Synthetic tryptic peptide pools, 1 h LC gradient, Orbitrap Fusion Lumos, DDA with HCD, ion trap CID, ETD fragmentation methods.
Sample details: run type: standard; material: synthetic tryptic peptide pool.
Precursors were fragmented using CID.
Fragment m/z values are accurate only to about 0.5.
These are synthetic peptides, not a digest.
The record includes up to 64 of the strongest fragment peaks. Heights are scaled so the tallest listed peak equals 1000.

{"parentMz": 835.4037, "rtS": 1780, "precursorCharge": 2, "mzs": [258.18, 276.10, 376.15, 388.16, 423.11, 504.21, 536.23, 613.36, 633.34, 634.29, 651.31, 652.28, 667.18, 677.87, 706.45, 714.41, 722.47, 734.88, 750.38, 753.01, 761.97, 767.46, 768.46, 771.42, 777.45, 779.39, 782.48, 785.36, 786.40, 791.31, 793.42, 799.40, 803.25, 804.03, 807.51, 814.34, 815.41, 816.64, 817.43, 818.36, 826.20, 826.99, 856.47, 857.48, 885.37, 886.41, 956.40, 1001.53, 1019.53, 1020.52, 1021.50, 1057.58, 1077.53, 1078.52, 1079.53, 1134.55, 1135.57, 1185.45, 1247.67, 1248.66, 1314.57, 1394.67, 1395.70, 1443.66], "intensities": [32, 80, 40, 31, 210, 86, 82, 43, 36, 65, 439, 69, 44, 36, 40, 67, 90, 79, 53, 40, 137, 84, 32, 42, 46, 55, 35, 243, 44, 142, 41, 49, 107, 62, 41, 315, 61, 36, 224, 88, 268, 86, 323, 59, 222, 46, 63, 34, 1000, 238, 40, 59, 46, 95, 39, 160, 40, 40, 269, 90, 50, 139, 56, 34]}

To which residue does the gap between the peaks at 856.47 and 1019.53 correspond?
Delta = 163.06; match: tyrosine (Y) (residue mass 163.06).

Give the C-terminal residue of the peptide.
The residue is glutamate (E).

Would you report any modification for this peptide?
Yes: oxidation on M12.

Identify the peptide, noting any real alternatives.
ILEEKTAAYDIM[Oxidation]QE (0.99)

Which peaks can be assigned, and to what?
258.18 (y2-H2O), 276.10 (y2), 423.11 (y3), 536.23 (y4), 613.36 (b5), 633.34 (y5-H2O), 634.29 (y5-NH3), 651.31 (y5), 652.28 (y5 iso1), 714.41 (b6), 722.47 (y12(2+)), 761.97 (b13(2+)), 767.46 (b7-H2O), 785.36 (b7), 786.40 (b7 iso1), 814.34 (y6), 815.41 (y6 iso1), 826.20 (parent-H2O(2+)), 856.47 (b8), 857.48 (b8 iso1), 885.37 (y7), 886.41 (y7 iso1), 956.40 (y8), 1001.53 (b9-H2O), 1019.53 (b9), 1020.52 (b9 iso1), 1057.58 (y9), 1134.55 (b10), 1135.57 (b10 iso1), 1185.45 (y10), 1247.67 (b11), 1248.66 (b11 iso1), 1314.57 (y11), 1394.67 (b12), 1395.70 (b12 iso1), 1443.66 (y12)